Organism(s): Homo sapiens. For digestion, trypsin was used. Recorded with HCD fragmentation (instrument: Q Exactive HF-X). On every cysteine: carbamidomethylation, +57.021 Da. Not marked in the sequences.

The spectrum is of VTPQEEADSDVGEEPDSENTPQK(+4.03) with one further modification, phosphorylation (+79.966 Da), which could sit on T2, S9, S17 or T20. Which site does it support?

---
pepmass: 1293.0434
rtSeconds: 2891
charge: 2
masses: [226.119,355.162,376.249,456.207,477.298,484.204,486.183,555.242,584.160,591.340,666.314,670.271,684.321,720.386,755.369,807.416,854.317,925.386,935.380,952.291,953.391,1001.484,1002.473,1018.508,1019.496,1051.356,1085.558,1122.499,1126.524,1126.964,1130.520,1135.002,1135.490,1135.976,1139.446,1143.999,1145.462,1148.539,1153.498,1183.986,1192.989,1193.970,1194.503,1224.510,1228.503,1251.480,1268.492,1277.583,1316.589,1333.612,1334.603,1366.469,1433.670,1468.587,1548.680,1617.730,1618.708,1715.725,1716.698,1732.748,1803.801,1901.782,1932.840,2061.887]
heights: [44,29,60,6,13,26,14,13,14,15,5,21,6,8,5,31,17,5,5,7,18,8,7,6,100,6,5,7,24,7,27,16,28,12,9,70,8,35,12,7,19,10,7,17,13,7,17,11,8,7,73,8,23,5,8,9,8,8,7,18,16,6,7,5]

Result: site S9, VTPQEEADS(+79.97)DVGEEPDSENTPQK(+4.03). The ions b6 at 684.321 and y21^2+ at 1192.989 fit S9 and not T2. The observation of y9 at 1019.496, y10 at 1148.539 and y12 at 1334.603 is consistent with S9 and inconsistent with S17. On the basis of y9 at 1019.496, y10 at 1148.539 and y12 at 1334.603, the site that fits is S9, not T20.

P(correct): 99%
Peak annotations:
  226.12 PQ internal
  355.16 PQE internal
  376.25 y3
  456.21 TPQE internal
  477.30 y4
  484.20 PQEE internal
  555.24 PQEEA internal
  591.34 y5
  666.31 b6-H2O
  670.27 PQEEAD internal
  684.32 b6
  720.39 y6
  807.42 y7
  1001.48 y9-H2O
  1002.47 y9-NH3
  1019.50 y9
  1130.52 y10-H2O
  1144.00 y21-H3PO4^2+
  1148.54 y10
  1153.50 b11-H3PO4
  1183.99 y21-H2O^2+
  1192.99 y21^2+
  1251.48 b11
  1277.58 y11
  1316.59 y12-H2O
  1334.60 y12
  1433.67 y13
  1617.73 y15-H3PO4
  1732.75 y16-H3PO4
  1803.80 y17-H3PO4
  1932.84 y18-H3PO4
  2061.89 y19-H3PO4